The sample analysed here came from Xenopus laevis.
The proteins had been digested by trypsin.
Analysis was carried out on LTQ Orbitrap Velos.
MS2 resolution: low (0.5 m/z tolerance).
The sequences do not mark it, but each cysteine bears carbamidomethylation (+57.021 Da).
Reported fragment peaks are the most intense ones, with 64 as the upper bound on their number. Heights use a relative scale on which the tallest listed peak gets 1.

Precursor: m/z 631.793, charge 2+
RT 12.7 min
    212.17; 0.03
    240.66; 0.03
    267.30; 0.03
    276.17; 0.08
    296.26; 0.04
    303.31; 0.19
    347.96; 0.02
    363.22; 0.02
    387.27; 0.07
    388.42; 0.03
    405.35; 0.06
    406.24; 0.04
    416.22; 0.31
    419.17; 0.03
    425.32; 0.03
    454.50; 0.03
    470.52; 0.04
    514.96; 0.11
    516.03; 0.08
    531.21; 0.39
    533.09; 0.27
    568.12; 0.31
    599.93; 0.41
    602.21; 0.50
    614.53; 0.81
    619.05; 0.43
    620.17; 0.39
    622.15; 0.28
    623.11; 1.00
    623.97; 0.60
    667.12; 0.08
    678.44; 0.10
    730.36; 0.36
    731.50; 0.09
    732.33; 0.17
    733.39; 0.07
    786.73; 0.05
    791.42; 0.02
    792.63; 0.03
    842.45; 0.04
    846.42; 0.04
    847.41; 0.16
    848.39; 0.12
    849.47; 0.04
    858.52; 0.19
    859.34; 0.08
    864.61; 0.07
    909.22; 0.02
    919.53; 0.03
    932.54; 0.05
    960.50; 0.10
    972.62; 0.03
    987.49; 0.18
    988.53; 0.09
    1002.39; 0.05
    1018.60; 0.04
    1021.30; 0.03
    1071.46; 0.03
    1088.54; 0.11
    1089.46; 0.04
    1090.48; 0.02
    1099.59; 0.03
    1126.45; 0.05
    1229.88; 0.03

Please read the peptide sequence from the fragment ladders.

The precursor is at m/z 631.793, its charge is 2+, and its neutral mass is 1261.571 Da.

The y-ion series, read from the C-terminus, with a start of 19.018 (water plus a proton):
y2 303.31: +284.29 = a gap (could be F + H, or H + M(+15.99), or K/Q + R, in either order)
y3 416.22: +112.91 = L/I
y4 531.21: +114.99 = D
y5 602.21: +71.00 = A
y6 730.36: +128.15 = K/Q
y7 858.52: +128.16 = K/Q
y8 987.49: +128.97 = E
Remainder from the last y ion to MH+: 275.09 = a gap (could be C(+57.02) + D, or F + K/Q, or K/Q + M(+15.99), in either order)

b-ion series, N-terminus onward, starting at 1.007 (a proton):
b2 276.17: +275.16 = a gap (could be C(+57.02) + D, or F + K/Q, or K/Q + M(+15.99), in either order)
b3 405.35: +129.18 = E
b4 533.09: +127.74 = K/Q
b6 732.33: +199.24 = a gap (could be A + K/Q, in either order)
b7 847.41: +115.08 = D
b8 960.50: +113.09 = L/I
b9 1088.54: +128.04 = K/Q
The whole peptide (MH+ - H2O) lies 156.03 above the last b ion, matching R

So far the sequence reads [275.16 Da]E(K/Q)(K/Q)ADL(K/Q)R, with masses in place of the unread parts. Leu and Ile weigh the same, so both are written L.

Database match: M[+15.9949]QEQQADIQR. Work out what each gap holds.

275.16: M[+15.9949]Q, 275.094 by calculation
Whole peptide: calculated 1261.572 Da, measured 1261.571.

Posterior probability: 99%
Fragment ions:
b2 276.17
y2 303.31
b3-H2O 387.27
b3 405.35
y3 416.22
b4-H2O 514.96
y4 531.21
b4 533.09
y5 602.21
precursor-H2O++ 623.11
y6 730.36
y6 isotope 731.50
b6 732.33
b6 isotope 733.39
b7 847.41
y7 858.52
y7 isotope 859.34
b8 960.50
y8 987.49
y8 isotope 988.53
b9-NH3 1071.46
b9 1088.54
b9 isotope 1089.46